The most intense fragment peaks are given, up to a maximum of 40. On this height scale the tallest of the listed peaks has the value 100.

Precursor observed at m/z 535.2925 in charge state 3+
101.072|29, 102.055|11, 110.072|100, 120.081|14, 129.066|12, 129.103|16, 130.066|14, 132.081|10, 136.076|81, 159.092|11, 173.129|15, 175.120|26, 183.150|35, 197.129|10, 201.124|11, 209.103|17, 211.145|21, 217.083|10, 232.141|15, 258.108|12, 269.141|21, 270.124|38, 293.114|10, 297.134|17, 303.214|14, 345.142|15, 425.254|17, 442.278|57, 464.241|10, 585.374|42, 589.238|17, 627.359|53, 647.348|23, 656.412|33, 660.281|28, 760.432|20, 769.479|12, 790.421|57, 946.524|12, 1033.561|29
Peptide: ISEQISSVLTQDRK - 0.90
Mods: none | Error: -1.3 ppm | Backbone bonds with an ion: 6 of 13 | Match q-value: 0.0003 | Protein match: glutamine--fructose-6-phosphate transaminase (isomerizing) (gfa1, Q7S0B7) | Neutral mass: 1602.856 Da
Interpreted peaks:
mz,ion
101.072,imm. Q
1033.561,y9
647.348,y5
760.432,y6
129.103,y1-18
173.129,a2
303.214,y2
946.524,y8
102.055,imm. E
201.124,b2

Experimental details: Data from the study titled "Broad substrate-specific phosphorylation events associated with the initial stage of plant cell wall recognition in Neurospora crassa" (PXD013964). The sample was obtained from Neurospora crassa. Recorded for this sample: strain: FGSC 2489; genotype: wild type; medium: Vogel's salts, pre-grown on 2% sucrose; treatment: cellobiose; dose: 0.5%; time: 2 minute. Proteolysis was carried out with trypsin. Which instrument? Q Exactive.